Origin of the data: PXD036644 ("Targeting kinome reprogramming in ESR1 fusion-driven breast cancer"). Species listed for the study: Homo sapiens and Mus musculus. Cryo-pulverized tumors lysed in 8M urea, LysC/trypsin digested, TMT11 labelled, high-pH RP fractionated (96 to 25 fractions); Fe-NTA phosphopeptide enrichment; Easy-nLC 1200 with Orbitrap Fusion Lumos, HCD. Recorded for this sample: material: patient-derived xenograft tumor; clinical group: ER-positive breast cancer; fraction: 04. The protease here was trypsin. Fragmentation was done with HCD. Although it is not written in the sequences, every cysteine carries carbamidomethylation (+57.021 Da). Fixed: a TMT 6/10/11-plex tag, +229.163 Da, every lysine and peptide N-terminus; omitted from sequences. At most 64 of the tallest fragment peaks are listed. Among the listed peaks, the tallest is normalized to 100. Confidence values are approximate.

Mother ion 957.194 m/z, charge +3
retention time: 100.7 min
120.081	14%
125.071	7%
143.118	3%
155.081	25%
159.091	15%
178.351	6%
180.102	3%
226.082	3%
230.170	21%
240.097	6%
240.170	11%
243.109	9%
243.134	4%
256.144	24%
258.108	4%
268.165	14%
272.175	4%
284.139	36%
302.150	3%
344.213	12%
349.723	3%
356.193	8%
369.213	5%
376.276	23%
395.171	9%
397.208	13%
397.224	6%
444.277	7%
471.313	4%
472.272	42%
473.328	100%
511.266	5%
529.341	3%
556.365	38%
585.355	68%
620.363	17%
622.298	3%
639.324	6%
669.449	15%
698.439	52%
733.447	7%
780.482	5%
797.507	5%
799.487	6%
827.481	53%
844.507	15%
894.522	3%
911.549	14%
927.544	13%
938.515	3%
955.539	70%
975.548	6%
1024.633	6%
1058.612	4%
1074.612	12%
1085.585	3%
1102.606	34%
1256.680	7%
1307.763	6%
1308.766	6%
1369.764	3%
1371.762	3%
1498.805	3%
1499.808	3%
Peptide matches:
* NQLIEQFPGIEPWLNQIM(+15.99)PK (50%)
* NQLLEQFPGIEPWLNQIM(+15.99)PK (50%)
Leucine and isoleucine cannot be told apart here.
Measured neutral mass: 2868.560 Da
Assignments (top candidate):
120.081	14% "immonium F"
125.071	7% "none"
143.118	3% "none"
155.081	25% "int PG"
159.091	15% "immonium W"
178.351	6% "none"
180.102	3% "none"
226.082	3% "none"
230.170	21% "intact tag"
240.097	6% "int EQ-H2O"
240.170	11% "none"
243.109	9% "int NQ"
243.134	4% "int IE"
256.144	24% "int PW-CO"
258.108	4% "int EQ"
268.165	14% "int PGI"
272.175	4% "none"
284.139	36% "int PW"
302.150	3% "int FPG"
344.213	12% "b1"
349.723	3% "none"
356.193	8% "int LNQ"
369.213	5% "none"
376.276	23% "y1"
395.171	9% "none"
397.208	13% "int PGIE"
397.224	6% "int PWL"
444.277	7% "a2"
471.313	4% "none"
472.272	42% "b2"
473.328	100% "y2"
511.266	5% "int PWLN"
529.341	3% "none"
556.365	38% "y3-CH4SO"
585.355	68% "b3"
620.363	17% "y3"
622.298	3% "none"
639.324	6% "int PWLNQ"
669.449	15% "y4-CH4SO"
698.439	52% "b4"
733.447	7% "y4"
780.482	5% "none"
797.507	5% "y5-CH4SO"
799.487	6% "a5"
827.481	53% "b5"
844.507	15% "none"
894.522	3% "none"
911.549	14% "y6-CH4SO"
927.544	13% "a6"
938.515	3% "b6-NH3"
955.539	70% "b6"
975.548	6% "y6"
1024.633	6% "y7-CH4SO"
1058.612	4% "none"
1074.612	12% "a7"
1085.585	3% "b7-NH3"
1102.606	34% "b7"
1256.680	7% "b9"
1307.763	6% "y9-CH4SO"
1308.766	6% "y9-CH4SO+i"
1369.764	3% "b10"
1371.762	3% "y9"
1498.805	3% "b11"
1499.808	3% "b11+i"